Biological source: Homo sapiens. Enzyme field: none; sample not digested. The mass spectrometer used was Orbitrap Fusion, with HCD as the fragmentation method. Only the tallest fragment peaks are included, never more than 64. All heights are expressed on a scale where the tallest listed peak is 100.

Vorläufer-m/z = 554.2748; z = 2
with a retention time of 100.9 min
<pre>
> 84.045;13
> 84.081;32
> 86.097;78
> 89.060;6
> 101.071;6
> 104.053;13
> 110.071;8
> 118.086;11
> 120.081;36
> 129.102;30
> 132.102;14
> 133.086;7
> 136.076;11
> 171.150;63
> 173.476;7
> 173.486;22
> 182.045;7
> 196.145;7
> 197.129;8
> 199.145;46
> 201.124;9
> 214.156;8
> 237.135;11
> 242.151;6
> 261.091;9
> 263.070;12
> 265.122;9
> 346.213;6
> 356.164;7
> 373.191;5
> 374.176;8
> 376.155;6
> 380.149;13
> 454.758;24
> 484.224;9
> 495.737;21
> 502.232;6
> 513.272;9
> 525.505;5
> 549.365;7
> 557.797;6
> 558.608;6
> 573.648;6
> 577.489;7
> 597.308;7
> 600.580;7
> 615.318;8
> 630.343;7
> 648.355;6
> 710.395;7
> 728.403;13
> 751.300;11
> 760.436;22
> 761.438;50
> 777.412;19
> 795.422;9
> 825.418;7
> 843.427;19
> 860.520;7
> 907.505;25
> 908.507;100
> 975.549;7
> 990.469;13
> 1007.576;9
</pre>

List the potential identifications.
QLMELLDM[+15.9949]V
Confidence in the match: 0.99

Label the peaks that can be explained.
{"84.045": "E-H2O immonium", "86.097": "L/I immonium", "101.071": "a1", "104.053": "M immonium", "118.086": "y1", "201.124": "y2-CH4SO", "214.156": "a2", "242.151": "b2", "265.122": "y2", "356.164": "b3-NH3", "373.191": "b3", "374.176": "internal-LME", "376.155": "internal-LDM[+15.9949]", "380.149": "y3", "484.224": "b4-H2O", "502.232": "b4", "597.308": "b5-H2O", "615.318": "b5", "710.395": "b6-H2O", "728.403": "b6", "825.418": "b7-H2O", "843.427": "b7", "990.469": "b8"}

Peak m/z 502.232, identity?
m/z: 502.232 | Ion: b4 | Description: the first 4 residues (QLME), charge 1+

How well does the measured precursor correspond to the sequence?
Theoretical m/z 554.2749; mass error -0.1 ppm.

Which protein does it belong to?
FIGNL1-interacting regulator of recombination and mitosis (FIRRM, Q9NSG2), residues 134 to 142.